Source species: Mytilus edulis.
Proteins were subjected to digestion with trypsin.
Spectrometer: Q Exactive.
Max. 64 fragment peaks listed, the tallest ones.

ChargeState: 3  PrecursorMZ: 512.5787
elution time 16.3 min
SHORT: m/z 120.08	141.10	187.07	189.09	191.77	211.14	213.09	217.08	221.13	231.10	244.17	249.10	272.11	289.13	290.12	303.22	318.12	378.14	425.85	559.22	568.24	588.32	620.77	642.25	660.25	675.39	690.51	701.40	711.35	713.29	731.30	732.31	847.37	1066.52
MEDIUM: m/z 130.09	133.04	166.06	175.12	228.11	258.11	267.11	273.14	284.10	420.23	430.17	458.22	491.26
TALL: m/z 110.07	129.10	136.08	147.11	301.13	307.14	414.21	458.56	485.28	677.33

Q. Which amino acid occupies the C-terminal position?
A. Lysine (K).

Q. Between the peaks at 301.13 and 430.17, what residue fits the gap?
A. Spacing 129.04 -> glutamate (E), residue mass 129.04.

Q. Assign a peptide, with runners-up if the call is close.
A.
* YHEETAKGEAIC(+57.02)K, 99%

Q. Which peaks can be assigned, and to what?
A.
110.07 imm(H)
129.10 y1-H2O
130.09 y1-NH3
133.04 imm(C(cam))
136.08 imm(Y)
147.11 y1
187.07 int GE
213.09 int ET-H2O
231.10 int ET
249.10 int HE-H2O
258.11 int GEA
267.11 int HE
273.14 a2
289.13 y2-H2O
290.12 y2-NH3
301.13 b2
307.14 y2
420.23 y3
430.17 b3
458.22 y12 3+
458.56 y12 3+ iso1
491.26 y4
559.22 b4
642.25 b5-H2O
677.33 y6
713.29 b6-H2O
731.30 b6